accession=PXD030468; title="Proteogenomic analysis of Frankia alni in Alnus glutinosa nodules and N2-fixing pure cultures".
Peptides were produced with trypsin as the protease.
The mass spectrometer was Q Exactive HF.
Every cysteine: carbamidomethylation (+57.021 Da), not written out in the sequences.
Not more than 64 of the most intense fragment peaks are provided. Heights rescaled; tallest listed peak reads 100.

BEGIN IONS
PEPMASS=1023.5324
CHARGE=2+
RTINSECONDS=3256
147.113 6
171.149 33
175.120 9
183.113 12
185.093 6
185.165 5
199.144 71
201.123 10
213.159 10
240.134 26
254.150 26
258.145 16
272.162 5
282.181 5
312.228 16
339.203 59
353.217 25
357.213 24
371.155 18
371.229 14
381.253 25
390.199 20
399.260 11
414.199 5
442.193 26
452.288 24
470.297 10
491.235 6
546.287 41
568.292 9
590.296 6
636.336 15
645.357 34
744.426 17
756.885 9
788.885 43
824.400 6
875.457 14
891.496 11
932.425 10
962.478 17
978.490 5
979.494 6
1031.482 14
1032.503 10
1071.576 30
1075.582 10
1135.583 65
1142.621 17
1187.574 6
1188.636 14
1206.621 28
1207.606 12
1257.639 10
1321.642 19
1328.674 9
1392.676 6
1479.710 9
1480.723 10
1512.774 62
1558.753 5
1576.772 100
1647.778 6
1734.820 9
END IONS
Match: VVISAPSADAPM(ox)FVVGVNEK
Conf.: confident
Theoretical neutral mass: 2045.0503 Da | Error: -0.0 ppm | Share of listed intensity explained: 76% | Backbone bonds with an ion: 15 of 19 | Measured neutral mass: 2045.050 Da
Explained peaks:
- 147.11: y_1
- 171.15: a_2
- 183.11: IS-H2O internal
- 185.09: PS internal
- 185.17: VI-CO internal
- 199.14: b_2
- 201.12: IS internal
- 213.16: VI internal
- 254.15: ISA-H2O internal
- 258.15: y_2-H2O
- 272.16: ISA internal
- 312.23: b_3
- 371.16: PSAD internal
- 371.23: VISA internal
- 381.25: b_4-H2O
- 390.20: y_3
- 399.26: b_4
- 442.19: PSADA internal
- 452.29: b_5-H2O
- 470.30: b_5
- 491.24: PM(ox)FV internal
- 546.29: y_5
- 568.29: y_10++
- 590.30: PM(ox)FVV internal
- 645.36: y_6
- 744.43: y_7
- 756.89: y_15-CH4SO++
- 788.89: y_15++
- 824.40: y_16++
- 891.50: y_8
- 1071.58: y_10-CH4SO
- 1135.58: y_10
- 1142.62: y_11-CH4SO
- 1206.62: y_11
- 1257.64: y_12-CH4SO
- 1321.64: y_12
- 1392.68: y_13
- 1479.71: y_14
- 1480.72: y_14 M+1
- 1512.77: y_15-CH4SO
- 1558.75: y_15-H2O
- 1576.77: y_15
- 1647.78: y_16
- 1734.82: y_17